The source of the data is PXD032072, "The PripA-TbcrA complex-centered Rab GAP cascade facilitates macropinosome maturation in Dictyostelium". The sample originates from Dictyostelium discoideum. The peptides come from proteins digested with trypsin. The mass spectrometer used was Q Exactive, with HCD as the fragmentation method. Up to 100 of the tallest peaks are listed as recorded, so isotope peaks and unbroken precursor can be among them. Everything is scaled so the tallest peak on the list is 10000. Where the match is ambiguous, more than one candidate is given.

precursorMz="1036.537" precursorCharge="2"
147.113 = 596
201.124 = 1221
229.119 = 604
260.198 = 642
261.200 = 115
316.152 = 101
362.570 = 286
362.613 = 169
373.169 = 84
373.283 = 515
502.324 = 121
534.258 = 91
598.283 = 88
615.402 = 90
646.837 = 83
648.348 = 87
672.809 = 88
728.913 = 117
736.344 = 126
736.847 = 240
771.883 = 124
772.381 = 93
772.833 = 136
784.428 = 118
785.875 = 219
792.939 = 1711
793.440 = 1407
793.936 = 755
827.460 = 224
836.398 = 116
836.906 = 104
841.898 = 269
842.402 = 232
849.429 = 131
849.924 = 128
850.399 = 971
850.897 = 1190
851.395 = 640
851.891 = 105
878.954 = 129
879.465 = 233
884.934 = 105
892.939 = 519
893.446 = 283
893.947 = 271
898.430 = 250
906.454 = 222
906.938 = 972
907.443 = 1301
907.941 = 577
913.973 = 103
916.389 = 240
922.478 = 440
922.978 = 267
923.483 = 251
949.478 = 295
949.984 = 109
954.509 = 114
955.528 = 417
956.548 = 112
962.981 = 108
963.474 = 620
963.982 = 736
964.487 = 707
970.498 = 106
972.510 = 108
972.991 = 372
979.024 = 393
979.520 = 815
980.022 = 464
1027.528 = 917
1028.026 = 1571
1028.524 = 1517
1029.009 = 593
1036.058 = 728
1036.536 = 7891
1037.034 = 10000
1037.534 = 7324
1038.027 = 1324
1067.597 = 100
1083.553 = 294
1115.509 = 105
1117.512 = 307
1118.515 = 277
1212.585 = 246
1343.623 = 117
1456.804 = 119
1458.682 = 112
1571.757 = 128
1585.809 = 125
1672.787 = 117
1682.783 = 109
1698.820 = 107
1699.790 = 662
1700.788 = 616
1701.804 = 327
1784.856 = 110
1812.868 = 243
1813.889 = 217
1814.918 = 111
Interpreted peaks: y(1) at 147.113 | y(2) at 260.198 | y(3) at 373.283 | y(4) at 502.324 | y(5) at 615.402 | y(13)(2+) at 792.939 | y(15)(2+) at 878.954 | y(16)(2+) at 922.478 | y(17)(2+) at 979.024 | b(2) at 229.119 | b(3) at 316.152 | b(4) at 373.169 | b(10) at 1117.512 | b(12) at 1343.623 | b(14)(2+) at 785.875 | b(15) at 1699.790 | b(15)(2+) at 850.399 | b(16) at 1812.868 | b(16)(2+) at 906.938 | b(17)(2+) at 963.474 | y(13)-NH3(2+) at 784.428 | y(16)-NH3(2+) at 913.973 | y(17)-NH3(2+) at 970.498 | b(15)-NH3 at 1682.783 | b(15)-NH3(2+) at 841.898 | b(16)-NH3(2+) at 898.430 | a(2) at 201.124 | parent-H2O(2+) at 1027.528 | parent-NH3(2+) at 1028.026 | parent(2+) at 1036.536 | y(2) 13C at 261.200 | y(13)(2+) 13C at 793.440 | y(13)(2+) 13C2 at 793.936 | b(15)-NH3(2+) 13C at 842.402 | b(15)(2+) 13C at 850.897 | b(15)(2+) 13C2 at 851.395 | b(15)(2+) 13C3 at 851.891 | b(16)(2+) 13C at 907.443 | b(16)(2+) 13C2 at 907.941 | y(16)(2+) 13C at 922.978 | y(16)(2+) 13C2 at 923.483 | b(17)(2+) 13C at 963.982 | b(17)(2+) 13C2 at 964.487 | y(17)(2+) 13C at 979.520 | y(17)(2+) 13C2 at 980.022 | parent-NH3(2+) 13C at 1028.524 | parent(2+) 13C at 1037.034 | parent(2+) 13C2 at 1037.534 | b(10) 13C at 1118.515 | b(15) 13C at 1700.788 | b(15) 13C2 at 1701.804
Hits:
- DLSGN[Deamidated]EESKRPENLEILK (very strong, 98%)
Formula: C87H146N24O34; Calculated mass: 2071.0433 Da; Intensity explained: 83%; Taxon: Dictyostelium discoideum; Neutral mass: 2071.059 Da